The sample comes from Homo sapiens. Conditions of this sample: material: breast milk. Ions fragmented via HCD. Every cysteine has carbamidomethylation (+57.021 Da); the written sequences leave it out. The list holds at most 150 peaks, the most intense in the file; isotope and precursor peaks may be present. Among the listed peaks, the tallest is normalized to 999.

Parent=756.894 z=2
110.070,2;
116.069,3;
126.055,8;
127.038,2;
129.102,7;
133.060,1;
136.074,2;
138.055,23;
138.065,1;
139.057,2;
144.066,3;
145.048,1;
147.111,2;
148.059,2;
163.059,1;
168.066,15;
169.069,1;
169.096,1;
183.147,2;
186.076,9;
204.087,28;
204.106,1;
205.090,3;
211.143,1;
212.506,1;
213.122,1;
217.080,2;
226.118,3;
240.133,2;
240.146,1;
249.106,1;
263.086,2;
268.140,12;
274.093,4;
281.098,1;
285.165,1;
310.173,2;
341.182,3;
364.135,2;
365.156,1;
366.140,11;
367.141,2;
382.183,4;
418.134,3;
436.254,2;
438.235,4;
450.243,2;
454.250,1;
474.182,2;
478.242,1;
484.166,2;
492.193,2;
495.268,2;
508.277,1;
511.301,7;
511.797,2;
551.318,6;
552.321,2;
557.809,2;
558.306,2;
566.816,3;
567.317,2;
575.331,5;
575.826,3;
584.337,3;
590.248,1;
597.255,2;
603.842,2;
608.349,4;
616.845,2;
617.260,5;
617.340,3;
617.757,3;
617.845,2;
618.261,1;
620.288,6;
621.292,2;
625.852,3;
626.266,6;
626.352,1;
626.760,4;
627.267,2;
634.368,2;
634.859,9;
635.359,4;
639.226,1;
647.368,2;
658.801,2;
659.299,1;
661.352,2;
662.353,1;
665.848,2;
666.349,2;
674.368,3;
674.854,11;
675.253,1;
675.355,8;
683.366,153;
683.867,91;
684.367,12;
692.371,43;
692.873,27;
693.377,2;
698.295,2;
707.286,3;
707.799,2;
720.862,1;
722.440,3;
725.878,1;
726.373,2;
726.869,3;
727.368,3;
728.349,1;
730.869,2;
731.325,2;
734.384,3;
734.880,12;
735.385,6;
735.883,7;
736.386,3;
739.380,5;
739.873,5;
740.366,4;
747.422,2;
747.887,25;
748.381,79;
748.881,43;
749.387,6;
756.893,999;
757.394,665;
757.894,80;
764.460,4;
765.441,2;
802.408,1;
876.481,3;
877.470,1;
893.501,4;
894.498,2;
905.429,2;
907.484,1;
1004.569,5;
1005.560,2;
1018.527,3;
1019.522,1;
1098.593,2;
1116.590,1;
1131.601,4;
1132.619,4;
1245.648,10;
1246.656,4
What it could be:
* (-17.03)-QRNILREKQTDE (confidence 0.99)
Formula: C62H105N21O23
Monoisotopic mass: 1511.7692 Da
Bond coverage: 10 of 11
Peak labels: 148.059 = y1 | 263.086 = y2 | 364.135 = y3 | 492.193 = y4 | 620.288 = y5 | 905.429 = y7 | 1018.527 = y8 | 1131.601 = y9 | 1245.648 = y10 | 268.140 = b2 | 382.183 = b3 | 495.268 = b4 | 608.349 = b5 | 764.460 = b6 | 893.501 = b7 | 511.301 = b8++ | 575.331 = b9++ | 625.852 = b10++ | 683.366 = b11++ | 474.182 = y4-H2O | 731.325 = y6-H2O | 692.371 = y11-H2O++ | 365.156 = b3-NH3 | 478.242 = b4-NH3 | 747.422 = b6-NH3 | 876.481 = b7-NH3 | 1004.569 = b8-NH3 | 1132.619 = b9-NH3 | 566.816 = b9-NH3++ | 616.845 = b10-H2O++ | 617.340 = b10-NH3++ | 674.368 = b11-H2O++ | 674.854 = b11-NH3++ | 240.146 = a2 | 747.887 = prec-H2O++ | 748.381 = prec-NH3++ | 756.893 = prec++ | 217.080 = internal TD | 567.317 = b9-NH3++ iso1 | 617.845 = b10-NH3++ iso1 | 621.292 = y5 iso1 | 626.352 = b10++ iso1 | 675.355 = b11-NH3++ iso1 | 683.867 = b11++ iso1 | 684.367 = b11++ iso2 | 692.873 = y11-H2O++ iso1 | 693.377 = y11-H2O++ iso2 | 748.881 = prec-NH3++ iso1 | 749.387 = prec-NH3++ iso2 | 757.394 = prec++ iso1 | 757.894 = prec++ iso2 | 894.498 = b7 iso1 | 1019.522 = y8 iso1 | 1246.656 = y10 iso1